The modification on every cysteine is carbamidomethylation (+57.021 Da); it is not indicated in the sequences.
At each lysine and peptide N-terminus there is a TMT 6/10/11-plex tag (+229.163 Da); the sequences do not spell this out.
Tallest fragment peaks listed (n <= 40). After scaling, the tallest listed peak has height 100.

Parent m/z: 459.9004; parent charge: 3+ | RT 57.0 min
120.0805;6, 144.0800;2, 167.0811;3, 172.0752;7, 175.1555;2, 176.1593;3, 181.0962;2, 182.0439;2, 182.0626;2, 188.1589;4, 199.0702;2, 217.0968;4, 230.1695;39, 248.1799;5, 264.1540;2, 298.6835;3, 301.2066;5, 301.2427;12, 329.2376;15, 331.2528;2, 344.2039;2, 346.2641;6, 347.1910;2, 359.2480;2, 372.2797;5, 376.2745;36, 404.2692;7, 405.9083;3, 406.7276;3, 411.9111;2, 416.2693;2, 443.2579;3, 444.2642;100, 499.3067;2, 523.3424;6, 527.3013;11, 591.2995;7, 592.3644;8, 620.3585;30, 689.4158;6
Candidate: VDM(+15.99)PS(+79.97)FK (confidence 99%)
Mods: oxidation on M3 and phosphorylation on S5 | Calculated monoisotopic mass: 1376.6817 Da | Error: -1.7 ppm | Backbone bonds with an ion: 5 of 6 | From protein: Protein AHNAK2 (AHNAK2, Q8IVF2) | Position in protein: 1909-1915 | Observed mass: 1376.679 Da | Stretches of unproven order: P4-S5
Fragment assignments: 376.2745 -> y1, 523.3424 -> y2, 329.2376 -> b1, 444.2642 -> b2, 591.2995 -> b3, 359.2480 -> y1-NH3, 592.3644 -> y3-H3PO4, 689.4158 -> y4-H3PO4, 527.3013 -> b3-CH4SO, 301.2427 -> a1, 416.2693 -> a2, 120.0805 -> imm. F, 230.1695 -> tag ion

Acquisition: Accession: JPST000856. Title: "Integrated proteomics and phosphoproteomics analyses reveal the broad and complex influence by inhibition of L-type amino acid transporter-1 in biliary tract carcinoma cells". The biological material was derived from Homo sapiens. Recorded for this sample: strain: KKU-100; material: biliary tract cancer cells; extract: IMAC phosphopeptide enrichment. Proteolytic enzyme: trypsin. Spectra from Q Exactive.